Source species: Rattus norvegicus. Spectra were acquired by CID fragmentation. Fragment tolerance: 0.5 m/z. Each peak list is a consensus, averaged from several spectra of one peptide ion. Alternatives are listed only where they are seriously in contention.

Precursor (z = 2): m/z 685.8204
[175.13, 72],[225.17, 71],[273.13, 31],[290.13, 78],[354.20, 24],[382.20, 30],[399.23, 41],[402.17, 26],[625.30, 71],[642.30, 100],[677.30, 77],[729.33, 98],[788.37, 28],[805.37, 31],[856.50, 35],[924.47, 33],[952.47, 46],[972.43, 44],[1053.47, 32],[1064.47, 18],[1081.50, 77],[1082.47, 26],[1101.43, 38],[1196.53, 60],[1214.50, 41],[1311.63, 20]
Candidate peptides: {"RIEQDYFEDR": "firm"}
Molecular formula: C59H87N17O21 | Calculated monoisotopic mass: 1369.6262 Da | Bond coverage: 8 of 9 | Order not shown by the fragments: Q4-D5
Ions assigned: y1 = 175.13, y2-NH3 = 273.13, y2 = 290.13, b3-NH3 = 382.20, b3 = 399.23, y3-NH3 = 402.17, b5-NH3 = 625.30, b5 = 642.30, parent-H2O++ = 677.30, y5 = 729.33, b6-NH3 = 788.37, b6 = 805.37, b7 = 952.47, y7 = 972.43, b8-NH3 = 1064.47, b8 = 1081.50, b8 iso1 = 1082.47, y8 = 1101.43, b9 = 1196.53, y9 = 1214.50